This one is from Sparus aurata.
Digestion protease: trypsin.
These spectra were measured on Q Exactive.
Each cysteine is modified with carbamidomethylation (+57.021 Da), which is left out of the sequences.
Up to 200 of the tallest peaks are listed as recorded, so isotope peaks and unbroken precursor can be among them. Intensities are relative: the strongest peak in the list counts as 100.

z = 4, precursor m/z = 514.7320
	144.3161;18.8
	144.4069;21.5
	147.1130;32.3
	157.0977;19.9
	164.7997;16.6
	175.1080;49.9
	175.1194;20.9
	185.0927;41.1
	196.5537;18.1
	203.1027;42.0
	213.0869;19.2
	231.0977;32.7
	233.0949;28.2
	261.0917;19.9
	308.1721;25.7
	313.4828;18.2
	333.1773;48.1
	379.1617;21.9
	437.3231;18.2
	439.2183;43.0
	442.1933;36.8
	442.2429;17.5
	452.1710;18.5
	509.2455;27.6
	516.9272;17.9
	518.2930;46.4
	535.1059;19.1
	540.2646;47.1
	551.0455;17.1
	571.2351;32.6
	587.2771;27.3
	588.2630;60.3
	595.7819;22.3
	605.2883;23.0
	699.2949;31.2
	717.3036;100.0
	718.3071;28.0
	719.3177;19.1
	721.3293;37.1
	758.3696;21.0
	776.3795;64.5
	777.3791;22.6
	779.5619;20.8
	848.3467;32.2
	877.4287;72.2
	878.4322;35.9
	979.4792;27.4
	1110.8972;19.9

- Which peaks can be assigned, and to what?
  147.1130 = y(1), 333.1773 = y(3), 518.2930 = y(5), 776.3795 = y(7), 877.4287 = y(8), 439.2183 = y(8)++, 540.2646 = y(10)++, 588.2630 = b(5), 717.3036 = b(6), 848.3467 = b(7), 758.3696 = y(7)-H2O, 595.7819 = y(11)-H2O++, 442.1933 = b(4)-NH3, 571.2351 = b(5)-NH3, 699.2949 = b(6)-H2O, 175.1080 = internal-TT-CO, 185.0927 = internal-TT-H2O, 203.1027 = internal-TT, 213.0869 = internal-ET-H2O, 231.0977 = internal-ET, 233.0949 = internal-EM-CO, 261.0917 = internal-EM, 718.3071 = b(6) M+1, 777.3791 = y(7) M+1, 878.4322 = y(8) M+1

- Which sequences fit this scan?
  KSENEEMETTTEEGKGEK [very strong]

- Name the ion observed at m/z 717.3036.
  The ion b(6) accounts for m/z 717.3036: the first 6 residues (KSENEE), charge 1+.

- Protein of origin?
  Heat shock protein 4b (HSPA4, A0A671WZR4), residues 550 to 567.

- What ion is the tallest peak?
  What appears at m/z 717.3036 is b(6), namely the first 6 residues (KSENEE), charge 1+.